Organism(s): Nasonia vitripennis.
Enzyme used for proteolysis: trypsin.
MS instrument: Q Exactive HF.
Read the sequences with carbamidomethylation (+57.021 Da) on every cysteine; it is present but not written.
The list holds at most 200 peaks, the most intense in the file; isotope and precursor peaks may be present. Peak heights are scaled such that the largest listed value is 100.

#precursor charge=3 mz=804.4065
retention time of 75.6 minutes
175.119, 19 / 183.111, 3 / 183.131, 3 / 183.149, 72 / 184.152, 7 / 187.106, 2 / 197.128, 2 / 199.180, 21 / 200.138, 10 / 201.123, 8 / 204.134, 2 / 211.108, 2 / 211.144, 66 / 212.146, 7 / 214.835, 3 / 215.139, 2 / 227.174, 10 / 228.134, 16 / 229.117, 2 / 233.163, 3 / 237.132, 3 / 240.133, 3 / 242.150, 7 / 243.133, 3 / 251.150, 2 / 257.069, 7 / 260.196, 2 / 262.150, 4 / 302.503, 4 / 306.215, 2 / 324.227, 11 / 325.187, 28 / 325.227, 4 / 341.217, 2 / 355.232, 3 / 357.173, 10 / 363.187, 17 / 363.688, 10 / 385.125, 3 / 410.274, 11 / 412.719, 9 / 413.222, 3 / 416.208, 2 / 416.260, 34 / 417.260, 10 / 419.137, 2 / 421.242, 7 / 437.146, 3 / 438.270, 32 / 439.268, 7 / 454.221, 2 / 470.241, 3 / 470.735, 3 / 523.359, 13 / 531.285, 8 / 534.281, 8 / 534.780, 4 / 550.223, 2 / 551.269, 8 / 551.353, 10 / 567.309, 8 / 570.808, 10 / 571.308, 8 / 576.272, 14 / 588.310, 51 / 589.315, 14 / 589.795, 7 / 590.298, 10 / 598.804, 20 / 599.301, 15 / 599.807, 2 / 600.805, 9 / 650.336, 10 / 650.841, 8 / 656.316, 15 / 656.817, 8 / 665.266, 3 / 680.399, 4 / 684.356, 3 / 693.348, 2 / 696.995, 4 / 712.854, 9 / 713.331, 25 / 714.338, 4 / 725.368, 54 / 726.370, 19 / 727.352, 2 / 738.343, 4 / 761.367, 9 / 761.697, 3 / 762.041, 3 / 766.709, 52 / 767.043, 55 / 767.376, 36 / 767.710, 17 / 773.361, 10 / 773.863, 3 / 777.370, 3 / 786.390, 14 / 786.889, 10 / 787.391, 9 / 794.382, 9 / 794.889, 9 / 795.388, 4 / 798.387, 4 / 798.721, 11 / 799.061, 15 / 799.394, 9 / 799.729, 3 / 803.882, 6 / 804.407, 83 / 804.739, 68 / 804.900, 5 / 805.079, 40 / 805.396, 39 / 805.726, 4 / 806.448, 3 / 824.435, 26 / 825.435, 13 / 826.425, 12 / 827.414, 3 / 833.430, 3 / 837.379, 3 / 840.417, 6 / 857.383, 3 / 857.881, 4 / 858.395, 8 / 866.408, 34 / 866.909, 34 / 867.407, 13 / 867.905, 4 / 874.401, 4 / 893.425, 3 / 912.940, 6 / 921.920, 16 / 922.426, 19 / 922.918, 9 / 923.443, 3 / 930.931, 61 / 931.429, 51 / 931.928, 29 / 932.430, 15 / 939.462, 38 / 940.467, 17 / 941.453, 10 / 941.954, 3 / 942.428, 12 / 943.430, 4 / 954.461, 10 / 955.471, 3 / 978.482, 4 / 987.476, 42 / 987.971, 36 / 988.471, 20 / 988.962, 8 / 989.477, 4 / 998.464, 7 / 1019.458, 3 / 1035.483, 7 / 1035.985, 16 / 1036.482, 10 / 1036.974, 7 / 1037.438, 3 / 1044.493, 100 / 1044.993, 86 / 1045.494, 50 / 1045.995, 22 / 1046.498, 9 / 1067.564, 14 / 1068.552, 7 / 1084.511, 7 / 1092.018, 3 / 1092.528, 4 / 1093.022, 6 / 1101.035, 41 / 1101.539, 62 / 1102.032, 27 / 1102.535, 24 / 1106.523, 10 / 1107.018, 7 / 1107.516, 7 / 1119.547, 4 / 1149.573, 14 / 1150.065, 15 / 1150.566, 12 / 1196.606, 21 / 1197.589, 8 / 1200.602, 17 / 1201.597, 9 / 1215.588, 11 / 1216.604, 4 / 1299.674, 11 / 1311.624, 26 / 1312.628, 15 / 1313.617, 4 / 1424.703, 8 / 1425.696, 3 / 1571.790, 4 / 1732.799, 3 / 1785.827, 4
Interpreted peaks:
175.12 → y(1) +R
416.26 → y(3) +LQ
531.29 → y(4) +D
588.31 → y(5) +G
725.37 → y(6) +H
363.19 → y(6)(2+)
824.44 → y(7) +V
412.72 → y(7)(2+)
939.46 → y(8) +D
470.24 → y(8)(2+)
1067.56 → y(9) +K
534.28 → y(9)(2+)
1196.61 → y(10) +E
598.80 → y(10)(2+)
1311.62 → y(11) +D
656.32 → y(11)(2+)
1424.70 → y(12) +I
712.85 → y(12)(2+)
1571.79 → y(13) +F
786.39 → y(13)(2+)
866.41 → y(14)(2+) +C
930.93 → y(15)(2+) +E
987.48 → y(16)(2+) +I
1044.49 → y(17)(2+) +N
1101.04 → y(18)(2+) +I
1149.57 → y(19)(2+) +P
766.71 → y(19)(3+)
211.14 → b(2) +LP
324.23 → b(3) +I
438.27 → b(4) +N
551.35 → b(5) +I
680.40 → b(6) +E
840.42 → b(7) +C
794.38 → b(13)(2+)
998.46 → b(17)(2+)
589.80 → y(10)-H2O(2+)
590.30 → y(10)-NH3(2+)
921.92 → y(15)-H2O(2+)
1035.48 → y(17)-H2O(2+)
1035.99 → y(17)-NH3(2+)
1092.02 → y(18)-H2O(2+)
306.22 → b(3)-H2O
421.24 → b(4)-NH3
1197.59 → b(10)-H2O
183.15 → a(2)
410.27 → a(4)
523.36 → a(5)
798.72 → precursor-NH3(3+)
804.41 → precursor(3+)
200.14 → internal IN-CO
201.12 → internal ID-CO
215.14 → internal IE-CO
228.13 → internal IN
229.12 → internal ID
237.13 → internal VH
242.15 → internal LQ
243.13 → internal IE
325.19 → internal PIN
341.22 → internal INI
357.17 → internal NIE
419.14 → internal ECF-H2O
437.15 → internal ECF
567.31 → internal PINIE
184.15 → a(2) iso1
212.15 → b(2) iso1
325.23 → b(3) iso1
363.69 → y(6)(2+) iso1
413.22 → y(7)(2+) iso1
417.26 → y(3) iso1
534.78 → y(9)(2+) iso1
589.32 → y(5) iso1
599.30 → y(10)(2+) iso1
599.81 → y(10)(2+) iso2
656.82 → y(11)(2+) iso1
726.37 → y(6) iso1
767.04 → y(19)(3+) iso1
767.38 → y(19)(3+) iso2
767.71 → y(19)(3+) iso3
786.89 → y(13)(2+) iso1
787.39 → y(13)(2+) iso2
794.89 → b(13)(2+) iso1
795.39 → b(13)(2+) iso2
799.06 → precursor-NH3(3+) iso1
799.39 → precursor-NH3(3+) iso2
799.73 → precursor-NH3(3+) iso3
804.74 → precursor(3+) iso1
805.08 → precursor(3+) iso2
825.44 → y(7) iso1
866.91 → y(14)(2+) iso1
867.41 → y(14)(2+) iso2
867.91 → y(14)(2+) iso3
922.43 → y(15)-H2O(2+) iso1
931.43 → y(15)(2+) iso1
931.93 → y(15)(2+) iso2
932.43 → y(15)(2+) iso3
940.47 → y(8) iso1
987.97 → y(16)(2+) iso1
988.47 → y(16)(2+) iso2
1036.48 → y(17)-NH3(2+) iso1
1036.97 → y(17)-NH3(2+) iso2
1044.99 → y(17)(2+) iso1
1045.49 → y(17)(2+) iso2
1046.00 → y(17)(2+) iso3
1092.53 → y(18)-H2O(2+) iso1
1093.02 → y(18)-H2O(2+) iso2
1101.54 → y(18)(2+) iso1
1102.03 → y(18)(2+) iso2
1102.54 → y(18)(2+) iso3
1150.07 → y(19)(2+) iso1
1150.57 → y(19)(2+) iso2
1312.63 → y(11) iso1
1425.70 → y(12) iso1
Best hit: LPINIECFIDEKDVHGDLQR, 0.99
Modifications: only the fixed ones | Monoisotopic mass: 2410.1951 Da | Precursor mass error: +1.1 ppm | Share of listed intensity explained: 81% | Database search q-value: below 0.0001 | Order taken from the database: L18-Q19